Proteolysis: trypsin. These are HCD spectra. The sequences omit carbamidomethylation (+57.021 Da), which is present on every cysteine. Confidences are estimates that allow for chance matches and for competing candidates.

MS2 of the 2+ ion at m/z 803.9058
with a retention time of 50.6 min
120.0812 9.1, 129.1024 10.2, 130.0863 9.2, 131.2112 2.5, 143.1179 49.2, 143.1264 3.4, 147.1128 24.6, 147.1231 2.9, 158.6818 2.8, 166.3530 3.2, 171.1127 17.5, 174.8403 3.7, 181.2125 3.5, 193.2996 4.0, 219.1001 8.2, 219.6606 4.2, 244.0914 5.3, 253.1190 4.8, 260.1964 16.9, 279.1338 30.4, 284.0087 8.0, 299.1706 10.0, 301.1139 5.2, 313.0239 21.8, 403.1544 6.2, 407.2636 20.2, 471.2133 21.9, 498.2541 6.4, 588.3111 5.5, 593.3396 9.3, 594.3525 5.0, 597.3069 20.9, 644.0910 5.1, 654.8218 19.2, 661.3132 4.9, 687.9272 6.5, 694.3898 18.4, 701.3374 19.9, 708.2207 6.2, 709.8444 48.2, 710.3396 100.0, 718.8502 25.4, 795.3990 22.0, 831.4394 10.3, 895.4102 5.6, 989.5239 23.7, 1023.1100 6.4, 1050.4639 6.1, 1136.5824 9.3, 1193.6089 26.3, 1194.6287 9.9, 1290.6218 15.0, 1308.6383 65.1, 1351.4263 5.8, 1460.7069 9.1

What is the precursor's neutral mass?
1605.797 Da [(m/z − 1.00728) × 2].

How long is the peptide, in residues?
Number of residues: 14.

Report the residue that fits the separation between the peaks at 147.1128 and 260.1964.
The gap amounts to 113.0836; the matching residue is leucine or isoleucine (L/I) at residue mass 113.0841.

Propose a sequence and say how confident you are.
1. GIQN[Deamidated]GFGTHTWFLK, probability 0.99

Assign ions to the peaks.
120.08: Imm-F; 129.10: y1-H2O; 130.09: y1-NH3; 143.12: a2; 147.11: y1; 171.11: b2; 244.09: internal QN[Deamidated]; 260.20: y2; 299.17: b3; 301.11: internal QN[Deamidated]G; 407.26: y3; 471.21: b5; 593.34: y4; 597.31: y10²⁺; 654.82: y11²⁺; 694.39: y5; 709.84: y12-H2O²⁺; 710.34: y12-NH3²⁺; 718.85: y12²⁺; 795.40: prec-NH3²⁺; 895.41: b9-H2O; 989.52: y8; 1136.58: y9; 1193.61: y10; 1290.62: y11-H2O; 1308.64: y11; 1460.71: b13

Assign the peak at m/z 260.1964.
m/z 260.1964 is due to y2, that is, the last 2 residues (LK), charge 1+.